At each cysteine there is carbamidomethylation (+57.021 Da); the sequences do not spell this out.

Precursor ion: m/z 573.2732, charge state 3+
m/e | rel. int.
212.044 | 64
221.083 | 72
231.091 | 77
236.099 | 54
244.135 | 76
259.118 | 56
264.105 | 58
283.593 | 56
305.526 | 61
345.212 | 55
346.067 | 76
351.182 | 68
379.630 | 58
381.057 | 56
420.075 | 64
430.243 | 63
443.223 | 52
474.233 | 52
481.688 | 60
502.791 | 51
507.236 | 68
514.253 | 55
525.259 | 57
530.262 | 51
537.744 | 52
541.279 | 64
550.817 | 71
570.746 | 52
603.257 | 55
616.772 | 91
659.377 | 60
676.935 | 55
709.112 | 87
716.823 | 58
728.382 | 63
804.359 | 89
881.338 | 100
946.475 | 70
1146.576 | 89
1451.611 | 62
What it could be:
1. TALAEGELEYNENHK (prob. 60%)
Measured neutral mass: 1716.798 Da
Peak annotations: 616.77 y10^2, 804.36 y6, 716.82 y12^2, 525.26 b6-H2O

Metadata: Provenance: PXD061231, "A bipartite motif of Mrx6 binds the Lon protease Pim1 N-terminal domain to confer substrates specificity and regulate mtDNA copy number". The sample is from Saccharomyces cerevisiae. The sample: material: mitochondria. Digestion of the proteins employed trypsin. MS/MS acquired on impact II. The peak lists were processed by MaxQuant, which moves fragments of known charge to their 1+ m/z.